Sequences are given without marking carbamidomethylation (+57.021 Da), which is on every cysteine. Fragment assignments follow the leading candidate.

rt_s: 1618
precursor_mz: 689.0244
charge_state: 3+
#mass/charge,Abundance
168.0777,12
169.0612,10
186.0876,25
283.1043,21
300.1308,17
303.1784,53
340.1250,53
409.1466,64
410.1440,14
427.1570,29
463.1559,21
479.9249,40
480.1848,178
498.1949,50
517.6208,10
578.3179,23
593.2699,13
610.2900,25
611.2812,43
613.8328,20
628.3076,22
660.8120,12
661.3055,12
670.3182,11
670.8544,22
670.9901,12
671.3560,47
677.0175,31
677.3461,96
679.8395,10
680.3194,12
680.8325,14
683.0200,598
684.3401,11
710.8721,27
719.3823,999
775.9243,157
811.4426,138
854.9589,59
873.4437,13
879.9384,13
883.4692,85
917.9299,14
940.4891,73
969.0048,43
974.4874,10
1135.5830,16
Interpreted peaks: y3 +GAR at 303.1784; y11++ at 578.3179; y12++ +A at 613.8328; y13++ +N at 670.8544; y14++ +P at 719.3823; y15++ +L at 775.9243; y16++ +A at 811.4426; y17++ +S at 854.9589; y18++ +G at 883.4692; y19++ +N at 940.4891; y20++ +G at 969.0048; b2 +QG at 186.0876; b3 +N at 300.1308; b7 at 628.3076; y14-NH3++ at 710.8721; b2-H2O at 168.0777; b2-NH3 at 169.0612; b3-NH3 at 283.1043; b4-NH3 at 340.1250; b5-NH3 at 427.1570; b6-NH3 at 498.1949; b7-H2O at 610.2900; b7-NH3 at 611.2812; p-H2O+++ at 683.0200
Best match: QGNGSALPNASQPVLRGDGAR - confident, 99%
Modified residues: none
Molecular formula: C84H141N31O30
Precursor mass error: +2.6 ppm
Intensity explained: 79%
Bonds covered: 11 of 20
Measured neutral mass: 2064.051 Da
Residues whose order the peaks leave open: S11-D18, G19-R21

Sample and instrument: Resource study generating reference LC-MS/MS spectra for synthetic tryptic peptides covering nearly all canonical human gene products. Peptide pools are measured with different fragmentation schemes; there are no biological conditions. Experimental condition: run type: standard. Ion dissociation was performed by HCD. Source: synthetic peptides.